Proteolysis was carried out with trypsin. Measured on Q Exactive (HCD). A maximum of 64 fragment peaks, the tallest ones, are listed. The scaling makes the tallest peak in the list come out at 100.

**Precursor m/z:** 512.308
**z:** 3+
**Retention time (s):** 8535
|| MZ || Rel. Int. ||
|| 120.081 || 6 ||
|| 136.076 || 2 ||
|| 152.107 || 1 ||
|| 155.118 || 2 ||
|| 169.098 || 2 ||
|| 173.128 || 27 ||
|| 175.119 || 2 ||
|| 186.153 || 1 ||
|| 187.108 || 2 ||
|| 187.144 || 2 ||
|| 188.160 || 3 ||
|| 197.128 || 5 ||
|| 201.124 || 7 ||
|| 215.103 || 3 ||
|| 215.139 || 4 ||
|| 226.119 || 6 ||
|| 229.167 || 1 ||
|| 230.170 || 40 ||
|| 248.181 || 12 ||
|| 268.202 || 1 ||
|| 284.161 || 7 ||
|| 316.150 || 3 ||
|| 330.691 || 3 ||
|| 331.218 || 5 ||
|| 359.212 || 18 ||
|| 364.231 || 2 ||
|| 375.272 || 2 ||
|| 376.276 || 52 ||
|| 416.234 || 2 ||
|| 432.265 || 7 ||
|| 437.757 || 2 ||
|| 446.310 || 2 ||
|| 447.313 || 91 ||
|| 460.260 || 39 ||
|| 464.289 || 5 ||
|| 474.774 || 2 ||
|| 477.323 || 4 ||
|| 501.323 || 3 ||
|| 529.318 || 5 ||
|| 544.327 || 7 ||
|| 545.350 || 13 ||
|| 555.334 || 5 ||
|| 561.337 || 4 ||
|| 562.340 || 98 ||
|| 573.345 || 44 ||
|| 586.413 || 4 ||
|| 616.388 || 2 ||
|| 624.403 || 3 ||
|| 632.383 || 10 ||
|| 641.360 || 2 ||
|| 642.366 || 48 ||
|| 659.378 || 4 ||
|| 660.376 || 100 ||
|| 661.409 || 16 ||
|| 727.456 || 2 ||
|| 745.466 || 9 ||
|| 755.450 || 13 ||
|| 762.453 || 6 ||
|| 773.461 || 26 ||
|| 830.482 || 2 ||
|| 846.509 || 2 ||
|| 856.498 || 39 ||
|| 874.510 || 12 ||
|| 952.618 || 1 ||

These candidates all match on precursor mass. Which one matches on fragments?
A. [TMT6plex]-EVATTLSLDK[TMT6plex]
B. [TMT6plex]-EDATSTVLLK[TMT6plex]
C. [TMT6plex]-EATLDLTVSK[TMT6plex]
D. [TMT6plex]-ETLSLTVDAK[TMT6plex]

Option D.

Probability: 0.99
Matched peaks: internal-LS-CO at 173.128; internal-VD-CO at 187.108; internal-TL-CO at 187.144; internal-TL-H2O at 197.128; internal-LS at 201.124; internal-VD at 215.103; internal-TL at 215.139; intact tag at 230.170; internal-TVD at 316.150; a1 at 331.218; b1 at 359.212; y1 at 376.276; a2 at 432.265; y2 at 447.313; b2 at 460.260; y3-H2O at 544.327; a3 at 545.350; b3-H2O at 555.334; y3 at 562.340; b3 at 573.345; a4 at 632.383; b4-H2O at 642.366; b4 at 660.376; y4 at 661.409; a5 at 745.466; b5-H2O at 755.450; y5 at 762.453; b5 at 773.461; a6 at 846.509; b6-H2O at 856.498; b6 at 874.510